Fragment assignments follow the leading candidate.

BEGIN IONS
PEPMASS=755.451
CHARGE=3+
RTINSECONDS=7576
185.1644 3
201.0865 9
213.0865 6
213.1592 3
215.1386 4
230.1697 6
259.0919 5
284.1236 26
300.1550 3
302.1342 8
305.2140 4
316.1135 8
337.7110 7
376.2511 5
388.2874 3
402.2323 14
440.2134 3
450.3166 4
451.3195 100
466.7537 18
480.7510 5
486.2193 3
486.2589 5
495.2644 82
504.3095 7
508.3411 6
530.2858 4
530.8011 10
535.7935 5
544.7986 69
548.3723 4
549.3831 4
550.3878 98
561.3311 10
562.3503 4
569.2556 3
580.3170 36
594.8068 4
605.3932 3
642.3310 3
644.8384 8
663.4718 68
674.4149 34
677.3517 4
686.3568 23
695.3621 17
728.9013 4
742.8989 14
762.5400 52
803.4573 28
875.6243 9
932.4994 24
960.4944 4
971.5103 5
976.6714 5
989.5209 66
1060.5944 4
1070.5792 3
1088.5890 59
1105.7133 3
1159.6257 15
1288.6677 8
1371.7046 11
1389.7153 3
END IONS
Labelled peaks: 185.1644 is int(LV-CO), 201.0865 is int(AE), 213.1592 is int(LV), 215.1386 is int(TL), 259.0919 is int(EE), 284.1236 is int(AET-H2O), 300.1550 is int(GLE), 302.1342 is int(AET), 305.2140 is intact tag, 316.1135 is int(EEG), 376.2511 is b1, 451.3195 is y1, 504.3095 is b2, 550.3878 is y2, 561.3311 is b3, 663.4718 is y3, 674.4149 is b4, 762.5400 is y4, 803.4573 is b5, 875.6243 is y5, 932.4994 is b6, 971.5103 is b7-H2O, 976.6714 is y6, 989.5209 is b7, 1060.5944 is a8, 1070.5792 is b8-H2O, 1088.5890 is b8, 1105.7133 is y7, 1159.6257 is b9, 1288.6677 is b10, 1371.7046 is b11-H2O, 1389.7153 is b11
Leading candidate: (tmtpro)-AQGLEEGVAETLVLVK(tmtpro), very high
Modified residues: a TMTpro tag on the N-terminus and a TMTpro tag on K16 | Monoisotopic mass: 2263.3284 Da | Bonds covered: 15 of 15 | Species: Homo sapiens | Neutral mass: 2263.331 Da | Order not fixed by the main ion series: none

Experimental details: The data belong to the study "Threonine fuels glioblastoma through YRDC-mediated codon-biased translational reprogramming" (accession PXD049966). Taxonomy: Homo sapiens. Conditions of this sample: strain: GSC456; material: glioblastoma stem cells; health: glioblastoma; fraction: 04. Peptides were produced with trypsin as the protease. Spectra from Orbitrap Fusion Lumos, fragmentation method HCD.